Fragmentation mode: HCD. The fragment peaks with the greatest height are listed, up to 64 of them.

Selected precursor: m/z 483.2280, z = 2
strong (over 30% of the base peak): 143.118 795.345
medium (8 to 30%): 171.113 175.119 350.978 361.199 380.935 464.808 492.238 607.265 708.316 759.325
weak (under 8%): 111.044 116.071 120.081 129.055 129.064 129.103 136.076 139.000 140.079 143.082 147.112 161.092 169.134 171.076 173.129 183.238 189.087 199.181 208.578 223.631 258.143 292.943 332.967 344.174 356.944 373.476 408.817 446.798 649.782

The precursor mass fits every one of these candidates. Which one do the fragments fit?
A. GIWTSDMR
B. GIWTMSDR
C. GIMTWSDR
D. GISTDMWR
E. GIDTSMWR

Answer: D, GISTDMWR. Looking at matched b and y ions, we get 3 for A, 3 for B, 3 for C, 8 for D and 5 for E.

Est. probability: 99%
Peak identities: y1 = 175.119, y2 = 361.199, y3 = 492.238, y4 = 607.265, y5 = 708.316, y6 = 795.345, b2 = 171.113, b3 = 258.143, y2-NH3 = 344.174, a2 = 143.118, internal ST-CO = 161.092, internal ST-H2O = 171.076, internal ST = 189.087